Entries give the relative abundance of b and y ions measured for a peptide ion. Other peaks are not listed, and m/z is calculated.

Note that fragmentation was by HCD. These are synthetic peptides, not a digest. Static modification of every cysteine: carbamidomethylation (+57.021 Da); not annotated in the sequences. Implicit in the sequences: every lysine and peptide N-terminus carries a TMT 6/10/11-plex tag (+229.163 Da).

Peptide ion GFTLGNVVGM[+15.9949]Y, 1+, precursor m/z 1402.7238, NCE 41
819.456 1000 <b6>
535.308 740 <b3>
434.260 600 <b2>
705.413 560 <b5>
648.392 360 <b4>
287.192 330 <b1>
918.525 130 <b7>
1017.593 40 <b8>
1074.615 20 <b9>

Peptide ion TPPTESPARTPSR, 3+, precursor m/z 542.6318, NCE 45
331.218 1000 <b1>
175.119 630 <y1>
648.339 420 <y12^2>
599.812 350 <y11^2>
436.241 340 <y8^2>
359.204 230 <y3>
460.251 190 <y4>
755.414 130 <b5>
392.725 90 <y7^2>
551.286 50 <y10^2>
842.446 50 <b6>
262.151 40 <y2>
726.388 40 <b12^2>
784.442 40 <y7>
1198.617 40 <y11>
871.474 30 <y8>
308.680 20 <y5^2>
500.762 20 <y9^2>
583.822 20 <b9^2>
939.498 20 <b7>
1101.565 20 <y10>
687.390 10 <y6>
1000.517 10 <y9>

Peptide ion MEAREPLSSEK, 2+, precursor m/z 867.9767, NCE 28
889.519 1000 <y6>
376.276 910 <y1>
623.354 910 <y9^2>
846.434 490 <b5>
490.253 450 <b2>
1359.678 440 <b10>
717.392 390 <b4>
679.382 350 <y4>
1018.562 340 <y7>
361.211 240 <b1>
592.350 230 <y3>
1245.700 220 <y9>
505.318 150 <y2>
561.290 140 <b3>
680.342 140 <b10^2>
687.875 130 <y10^2>
1374.743 130 <y10>
1143.603 100 <b8>
1056.571 90 <b7>
1230.635 90 <b9>
792.466 60 <y5>

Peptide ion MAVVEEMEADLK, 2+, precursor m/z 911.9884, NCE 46
432.248 1000 <b2>
361.211 760 <b1>
531.316 590 <b3>
489.360 320 <y2>
376.276 250 <y1>
630.385 190 <b4>
759.427 180 <b5>
888.470 130 <b6>
604.387 50 <y3>
675.424 50 <y4>
804.466 20 <y5>
935.507 20 <y6>
1019.510 20 <b7>
1148.553 20 <b8>

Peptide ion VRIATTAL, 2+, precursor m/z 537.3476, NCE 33
471.800 1000 <b7^2>
436.282 480 <b6^2>
203.139 290 <y2>
132.102 240 <y1>
385.758 110 <b5^2>
335.234 80 <b4^2>
871.556 70 <b6>
942.593 60 <b7>
304.187 40 <y3>
485.340 40 <b2>
329.239 30 <b1>
745.457 30 <y7>
770.509 30 <b5>
669.461 20 <b4>

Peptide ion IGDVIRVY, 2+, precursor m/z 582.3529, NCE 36
515.303 1000 <b3>
614.371 940 <b4>
649.403 770 <y5>
442.282 650 <b6^2>
821.452 400 <y7>
727.455 350 <b5>
343.254 160 <b1>
182.081 100 <y1>
437.251 100 <y3>
281.150 80 <y2>
491.816 70 <b7^2>
764.430 50 <y6>

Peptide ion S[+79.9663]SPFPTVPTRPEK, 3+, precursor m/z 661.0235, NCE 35
627.374 1000 <y9^2>
749.435 820 <y11^2>
602.371 750 <y3>
792.951 600 <y12^2>
397.169 490 <b1>
478.790 410 <y6^2>
376.276 290 <y1>
728.322 240 <b4>
956.573 200 <y6>
700.909 180 <y10^2>
528.324 160 <y7^2>
1253.741 120 <y9>
484.201 100 <b2>
301.689 80 <y3^2>
379.740 70 <y4^2>
690.350 60 <b10^2>
505.318 40 <y2>
578.848 40 <y8^2>
430.264 30 <y5^2>
581.253 30 <b3>
1025.491 30 <b7>
1055.641 20 <y7>

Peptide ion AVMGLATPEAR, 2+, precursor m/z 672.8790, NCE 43
246.156 1000 <y2>
301.207 960 <b1>
175.119 660 <y1>
588.338 640 <b4>
400.276 580 <b2>
701.422 470 <b5>
772.459 310 <b6>
472.251 280 <y4>
531.316 250 <b3>
814.442 140 <y8>
945.482 140 <y9>
873.507 120 <b7>
1044.551 100 <y10>
644.336 70 <y6>
573.299 60 <y5>
473.245 40 <y9^2>
757.420 30 <y7>
1170.639 30 <b10>
375.199 20 <y3>
1099.602 20 <b9>

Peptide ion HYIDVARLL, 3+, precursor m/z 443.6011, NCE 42
367.229 1000 <b1>
686.420 200 <y6>
571.393 190 <y5>
530.292 180 <b2>
472.324 120 <y4>
184.118 80 <b1^2>
245.186 40 <y2>
379.705 30 <b4^2>
401.287 30 <y3>
758.403 30 <b4>
799.504 30 <y7>
265.650 20 <b2^2>

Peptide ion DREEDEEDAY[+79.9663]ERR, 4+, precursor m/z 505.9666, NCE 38
624.265 1000 <b8^2>
387.668 850 <y5^2>
437.709 500 <b5^2>
166.114 380 <y2^2>
502.230 320 <b6^2>
175.119 230 <y1>
566.751 220 <b7^2>
659.783 170 <b9^2>
616.249 150 <b12^3>
230.635 130 <y3^2>
445.182 130 <y6^2>
345.197 110 <b1>
631.738 100 <y9^2>
509.703 90 <y7^2>
559.556 90 <y12^3>
251.153 80 <b2^2>
380.195 80 <b4^2>
574.224 70 <y8^2>
703.292 60 <y4>
781.298 60 <b10^2>
845.820 60 <b11^2>
315.674 40 <b3^2>
331.220 40 <y2>
352.150 40 <y4^2>
696.259 40 <y10^2>
760.780 40 <y11^2>
774.329 40 <y5>

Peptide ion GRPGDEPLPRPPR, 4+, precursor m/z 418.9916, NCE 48
356.701 1000 <b5^2>
175.119 270 <y1>
369.224 260 <y3>
421.222 180 <b6^2>
416.761 110 <y7^2>
272.172 80 <y2>
287.192 70 <b1>
311.693 70 <y5^2>
222.150 60 <b2^2>
469.748 50 <b7^2>
299.187 30 <b4^2>
622.378 30 <y5>
712.394 30 <b5>
368.235 20 <y6^2>
481.283 20 <y8^2>
443.293 10 <b2>

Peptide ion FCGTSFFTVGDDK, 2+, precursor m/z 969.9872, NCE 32
376.276 1000 <y1>
491.303 720 <y2>
663.351 480 <y4>
1563.699 350 <b12>
377.239 310 <b1>
1448.672 290 <b11>
929.439 270 <b6>
1076.507 270 <b7>
863.467 260 <y6>
782.370 240 <b5>
1010.536 240 <y7>
1177.555 230 <b8>
537.269 200 <b2>
695.338 200 <b4>
762.419 190 <y5>
1276.623 190 <b9>
1562.736 160 <y12>
1244.636 140 <y9>
1157.604 130 <y8>
594.291 110 <b3>
1402.705 110 <y11>
606.330 90 <y3>
1345.684 60 <y10>
1333.645 50 <b10>

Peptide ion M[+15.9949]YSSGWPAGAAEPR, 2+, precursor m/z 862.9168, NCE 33
272.172 1000 <y2>
768.400 320 <y8>
175.119 120 <y1>
957.434 120 <b6>
377.206 110 <b1>
1348.628 110 <y13>
1098.533 100 <y11>
1011.501 90 <y10>
1185.565 80 <y12>
600.310 50 <y6>
771.354 50 <b5>
540.269 40 <b2>
954.479 40 <y9>
1453.662 40 <b12>
543.289 30 <y5>
627.301 30 <b3>
671.347 30 <y7>
401.214 20 <y3>
472.251 20 <y4>
714.333 20 <b4>
1253.582 10 <b10>

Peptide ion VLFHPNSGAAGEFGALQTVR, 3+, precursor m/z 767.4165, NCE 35
589.391 1000 <b3>
726.450 810 <b4>
1077.569 524 <y10>
442.323 476 <b2>
1148.606 428 <y11>
891.505 381 <y8>
175.119 333 <y1>
329.239 286 <b1>
744.436 286 <y7>
541.303 238 <b8^2>
576.822 238 <b9^2>
1276.664 238 <y13>
1363.696 238 <y14>
363.729 190 <b4^2>
469.276 190 <b6^2>
705.372 190 <b12^2>
1020.547 143 <y9>
1219.643 143 <y12>
503.294 95 <y4>
512.792 95 <b7^2>
612.340 95 <b10^2>
616.378 95 <y5>
687.415 95 <y6>
1477.739 95 <y15>
1574.792 95 <y16>
640.851 48 <b11^2>
787.900 48 <y16^2>
807.417 48 <b14^2>